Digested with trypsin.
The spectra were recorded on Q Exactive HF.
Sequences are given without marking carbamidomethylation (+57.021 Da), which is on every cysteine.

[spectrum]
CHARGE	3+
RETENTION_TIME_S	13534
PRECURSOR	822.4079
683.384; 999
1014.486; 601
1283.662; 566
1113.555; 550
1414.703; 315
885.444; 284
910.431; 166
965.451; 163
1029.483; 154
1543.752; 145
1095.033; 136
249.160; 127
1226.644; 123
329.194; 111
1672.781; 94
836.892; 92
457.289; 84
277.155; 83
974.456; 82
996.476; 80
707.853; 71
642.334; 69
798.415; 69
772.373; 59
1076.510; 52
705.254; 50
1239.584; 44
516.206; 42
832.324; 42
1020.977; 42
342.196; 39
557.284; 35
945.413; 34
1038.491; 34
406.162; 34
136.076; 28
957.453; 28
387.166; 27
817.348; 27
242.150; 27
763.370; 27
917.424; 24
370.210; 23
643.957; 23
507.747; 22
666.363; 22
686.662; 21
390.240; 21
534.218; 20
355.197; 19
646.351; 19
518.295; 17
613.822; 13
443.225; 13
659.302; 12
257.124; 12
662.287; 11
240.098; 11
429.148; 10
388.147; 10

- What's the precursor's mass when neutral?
  Applying (m/z − 1.00728) × 3 yields 2464.202 Da.

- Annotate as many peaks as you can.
  * 329.194 = y3
* 457.289 = y4
* 683.384 = y6
* 342.196 = y6++
* 798.415 = y7
* 885.444 = y8
* 443.225 = y8++
* 1014.486 = y9
* 507.747 = y9++
* 1113.555 = y10
* 557.284 = y10++
* 1226.644 = y11
* 613.822 = y11++
* 1283.662 = y12
* 642.334 = y12++
* 1414.703 = y13
* 707.853 = y13++
* 1543.752 = y14
* 772.373 = y14++
* 1672.781 = y15
* 836.892 = y15++
* 910.431 = y16++
* 974.456 = y17++
* 1038.491 = y18++
* 1095.033 = y19++
* 277.155 = b2
* 390.240 = b3
* 518.295 = b4
* 646.351 = b5
* 1239.584 = b10
* 666.363 = y6-NH3
* 996.476 = y9-H2O
* 763.370 = y14-H2O++
* 965.451 = y17-H2O++
* 1029.483 = y18-H2O++
* 249.160 = a2
* 242.150 = int LQ
* 257.124 = int QQ
* 355.197 = int PEK
* 370.210 = int LQQ
* 406.162 = int FEE
* 534.218 = int QFEE
* 136.076 = imm. Y

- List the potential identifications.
  YILQQFEEMGLVESDPEKPGR
How sure: 0.99